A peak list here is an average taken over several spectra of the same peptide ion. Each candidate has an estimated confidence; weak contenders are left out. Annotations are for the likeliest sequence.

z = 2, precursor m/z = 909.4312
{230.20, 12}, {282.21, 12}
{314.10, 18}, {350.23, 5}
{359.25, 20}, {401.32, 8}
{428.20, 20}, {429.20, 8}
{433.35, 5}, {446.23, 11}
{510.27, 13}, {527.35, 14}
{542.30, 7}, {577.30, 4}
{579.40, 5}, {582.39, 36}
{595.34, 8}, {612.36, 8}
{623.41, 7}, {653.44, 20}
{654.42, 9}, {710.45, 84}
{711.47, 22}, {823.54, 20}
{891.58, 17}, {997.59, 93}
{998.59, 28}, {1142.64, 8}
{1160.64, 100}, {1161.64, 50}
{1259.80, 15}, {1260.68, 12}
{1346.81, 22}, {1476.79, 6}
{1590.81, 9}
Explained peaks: 582.39 = y5 | 653.44 = y6 +A | 710.45 = y7 +G | 823.54 = y8 +I | 997.59 = y10 +SS | 1160.64 = y11 +Y | 1259.80 = y12 +V | 1346.81 = y13 +S | 1590.81 = y15 +DE | 401.32 = y4-18 | 1142.64 = y11-18 | 542.30 = b5-17 | 891.58 = b8-17 | 654.42 = y6 iso1 | 711.47 = y7 iso1 | 998.59 = y10 iso1 | 1161.64 = y11 iso1 | 1260.68 = y12 iso1
Candidate peptides:
  INDESVYSSIGAYGQSK (confidence 99%)
Modifications: none
Monoisotopic mass: 1816.8479 Da
Intensity explained: 76%
Cleavages seen: 9 of 16
Order not shown by the fragments: I1-N2, D3-E4, Y13-K17

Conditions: The origin of the sample is Zea mays. Fragmentation used: HCD. Fragments were measured at unit resolution, so match them within 0.5 m/z.